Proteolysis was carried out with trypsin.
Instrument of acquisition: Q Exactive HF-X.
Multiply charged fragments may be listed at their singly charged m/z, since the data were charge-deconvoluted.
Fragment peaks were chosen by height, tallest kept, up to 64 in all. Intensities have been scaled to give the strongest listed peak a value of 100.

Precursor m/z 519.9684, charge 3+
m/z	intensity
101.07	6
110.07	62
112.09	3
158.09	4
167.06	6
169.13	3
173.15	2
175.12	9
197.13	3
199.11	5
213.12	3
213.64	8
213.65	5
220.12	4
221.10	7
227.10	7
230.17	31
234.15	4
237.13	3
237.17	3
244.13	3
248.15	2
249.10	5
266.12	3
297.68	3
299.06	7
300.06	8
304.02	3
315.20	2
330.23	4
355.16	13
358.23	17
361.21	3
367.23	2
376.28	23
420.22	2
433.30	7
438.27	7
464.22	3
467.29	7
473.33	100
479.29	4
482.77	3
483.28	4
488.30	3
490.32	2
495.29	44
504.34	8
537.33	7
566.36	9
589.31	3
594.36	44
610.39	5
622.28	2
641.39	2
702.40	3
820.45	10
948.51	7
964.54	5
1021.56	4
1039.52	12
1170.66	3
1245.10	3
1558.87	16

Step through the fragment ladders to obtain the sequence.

Precursor m/z 519.9684 at 3+ works out to 1556.883 Da neutral mass.

y ladder as read from the C-terminus, with water plus a proton (19.018) as the base:
y1 376.28: +357.26 = K(+229.16)
y2 473.33: +97.05 = P
y3 610.39: +137.06 = H
y ion 964.54: +354.15 = an open gap
The whole peptide (MH+) lies 593.35 above the last y ion, matching an open gap

b series, N-terminal residue first, counted from a proton (1.007):
b1 358.23: +357.22 = Q with the terminal +229.16
b2 495.29: +137.06 = H
b3 594.36: +99.07 = V
b5 820.45: +226.09 = possibly E + P
b6 948.51: +128.06 = Q
The gap from the last b ion to the whole peptide (MH+, less water) is 591.37, which corresponds to an open gap

What the steps support is [+229.1629]-QHV(226.09 Da)QHPK[+229.1629]; they leave the rest open.

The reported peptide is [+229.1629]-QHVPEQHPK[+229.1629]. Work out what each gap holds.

Gap 226.09 -> PE (226.095)
Peptide mass: 1556.883 Da (calculated).

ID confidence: 0.99
Ions assigned:
m/z 101.07: imm(Q)
m/z 110.07: imm(H)
m/z 169.13: int. VP-CO
m/z 197.13: int. VP
m/z 199.11: int. PE-CO
m/z 227.10: int. PE
m/z 230.17: cleaved tag
m/z 237.13: int. HV
m/z 237.17: y2++
m/z 248.15: b2++
m/z 266.12: int. QH
m/z 297.68: b3++
m/z 330.23: a1
m/z 355.16: int. PEQ
m/z 358.23: b1
m/z 361.21: y4-NH3++
m/z 376.28: y1
m/z 467.29: a2
m/z 473.33: y2
m/z 482.77: y6++
m/z 495.29: b2
m/z 566.36: a3
m/z 594.36: b3
m/z 610.39: y3
m/z 820.45: b5
m/z 948.51: b6
m/z 964.54: y6